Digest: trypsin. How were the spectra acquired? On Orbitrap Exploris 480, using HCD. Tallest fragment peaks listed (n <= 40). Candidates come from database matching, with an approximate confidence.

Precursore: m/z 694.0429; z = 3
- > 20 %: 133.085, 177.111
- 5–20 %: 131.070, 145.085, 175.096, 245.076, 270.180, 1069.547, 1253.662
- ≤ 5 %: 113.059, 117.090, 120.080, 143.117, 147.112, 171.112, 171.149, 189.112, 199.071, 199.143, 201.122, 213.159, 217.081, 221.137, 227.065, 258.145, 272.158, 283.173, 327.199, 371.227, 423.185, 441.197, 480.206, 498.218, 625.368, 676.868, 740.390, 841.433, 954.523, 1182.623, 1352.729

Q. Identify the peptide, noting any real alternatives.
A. EDLTGIVVALDLTDHVLEK (99%)

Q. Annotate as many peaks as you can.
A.
y1	147.112
y5	625.368
y6	740.390
y7	841.433
y8	954.523
y9	1069.547
y10	1182.623
y11	1253.662
y12	1352.729
y12²⁺	676.868
b2	245.076
y2-H2O	258.145
y3-H2O	371.227
b2-H2O	227.065
b4-H2O	441.197
b5-H2O	498.218
a2	217.081
internal GIV	270.180
internal LTG	272.158

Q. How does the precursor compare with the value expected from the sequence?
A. The theoretical m/z is 694.0439, which gives an error of -1.5 ppm.